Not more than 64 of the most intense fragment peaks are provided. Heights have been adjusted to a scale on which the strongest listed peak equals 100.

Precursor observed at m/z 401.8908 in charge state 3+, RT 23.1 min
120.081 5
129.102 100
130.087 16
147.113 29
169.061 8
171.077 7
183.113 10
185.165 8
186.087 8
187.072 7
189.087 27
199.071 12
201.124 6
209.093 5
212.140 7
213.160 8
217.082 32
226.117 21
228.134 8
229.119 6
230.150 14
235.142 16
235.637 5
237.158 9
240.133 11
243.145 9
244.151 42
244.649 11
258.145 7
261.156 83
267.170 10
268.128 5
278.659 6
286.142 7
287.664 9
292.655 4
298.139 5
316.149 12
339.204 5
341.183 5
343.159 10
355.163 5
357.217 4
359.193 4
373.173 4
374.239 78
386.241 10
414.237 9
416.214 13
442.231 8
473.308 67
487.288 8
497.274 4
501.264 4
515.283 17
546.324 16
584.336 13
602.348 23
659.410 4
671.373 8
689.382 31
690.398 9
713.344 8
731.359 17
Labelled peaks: 147.11 [y1], 261.16 [y2], 374.24 [y3], 473.31 [y4], 237.16 [y4^2+], 602.35 [y5], 689.38 [y6], 230.15 [b2], 359.19 [b3], 416.21 [b4], 515.28 [b5], 258.15 [b5^2+], 731.36 [b7], 129.10 [y1-18], 130.09 [y1-17], 243.15 [y2-18], 357.22 [y3-17], 584.34 [y5-18], 671.37 [y6-18], 414.24 [y8-18^2+], 212.14 [b2-18], 341.18 [b3-18], 497.27 [b5-18], 292.66 [b6-18^2+], 713.34 [b7-18], 487.29 [a5], 169.06 [int EG-18], 185.17 [int VL-28], 187.07 [int EG], 189.09 [int SE-28], 199.07 [int SE-18], 201.12 [int EV-28], 213.16 [int VL], 217.08 [int SE], 228.13 [int LN], 229.12 [int EV], 268.13 [int EGV-18], 286.14 [int EGV], 298.14 [int VSE-18], 316.15 [int VSE], 373.17 [int EGVS]
Proposed peptides:
- TKEGVSEVLNK, probability 99%
Molecular formula: C51H90N14O19 | Monoisotopic mass: 1202.6507 Da | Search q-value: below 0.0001 | Source protein: Lipocalin (LIPO, E6ZIH5) | Measured neutral mass: 1202.651 Da | Stretches of unproven order: T1-K2

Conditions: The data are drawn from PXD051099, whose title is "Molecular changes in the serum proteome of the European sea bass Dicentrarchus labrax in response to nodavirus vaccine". Taxon: Dicentrarchus labrax. Conditions of this sample: material: blood serum. Protease for the digest: trypsin. Acquisition was done on Orbitrap Exploris 480.